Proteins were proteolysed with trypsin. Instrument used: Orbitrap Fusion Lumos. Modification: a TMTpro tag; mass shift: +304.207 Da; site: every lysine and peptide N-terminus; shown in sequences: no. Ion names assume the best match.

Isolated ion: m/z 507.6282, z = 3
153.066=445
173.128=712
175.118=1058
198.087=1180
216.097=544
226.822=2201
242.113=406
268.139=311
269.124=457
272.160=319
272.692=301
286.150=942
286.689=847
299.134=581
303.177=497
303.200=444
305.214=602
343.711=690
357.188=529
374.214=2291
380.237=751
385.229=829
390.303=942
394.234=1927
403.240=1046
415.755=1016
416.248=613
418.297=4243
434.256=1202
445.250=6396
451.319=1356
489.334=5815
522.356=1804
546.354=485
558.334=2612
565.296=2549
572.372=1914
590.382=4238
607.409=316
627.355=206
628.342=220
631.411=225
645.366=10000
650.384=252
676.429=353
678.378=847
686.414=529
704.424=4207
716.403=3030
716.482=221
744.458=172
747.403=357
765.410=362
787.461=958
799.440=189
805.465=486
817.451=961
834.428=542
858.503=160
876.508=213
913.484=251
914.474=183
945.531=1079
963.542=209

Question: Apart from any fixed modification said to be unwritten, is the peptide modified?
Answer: None to report.

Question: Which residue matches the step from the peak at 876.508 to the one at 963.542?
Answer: The spacing comes out at 87.034. That corresponds to serine (S), residue mass 87.032.

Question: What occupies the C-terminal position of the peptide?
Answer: That is arginine (R).

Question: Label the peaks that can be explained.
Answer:
ion	m/z
y1+ +R	175.118
y2+ +Q	303.177
y3+ +A	374.214
y4+ +A	445.250
y5+ +I	558.334
y6+ +S	645.366
y7+ +A	716.403
y8+ +T	817.451
b1+ +I	418.297
b2+ +A	489.334
b3+ +T	590.382
b4+ +N	704.424
b5+ +T	805.465
b6+ +A	876.508
b7+ +S	963.542
y2-NH3+	286.150
y3-NH3+	357.188
y6-H2O+	627.355
y6-NH3+	628.342
y8-H2O+	799.440
y9-H2O+	913.484
y9-NH3+	914.474
b3-H2O+	572.372
b4-H2O+	686.414
b5-H2O+	787.461
b6-H2O+	858.503
b7-H2O+	945.531
a1+	390.303
a4+	676.429
internal-TN-H2O	198.087
internal-TN	216.097
internal-ASI	272.160
whole tag	305.214

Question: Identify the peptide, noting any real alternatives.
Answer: IATNTASIAAQR (confident, 99%)

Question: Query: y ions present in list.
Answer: y1, y2, y3, y4, y5, y6, y7 and y8.

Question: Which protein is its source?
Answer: Flagellin (AZI86_09405, A0A150WRX7), residues 5 to 16; it is shared, with other genes numbering 4.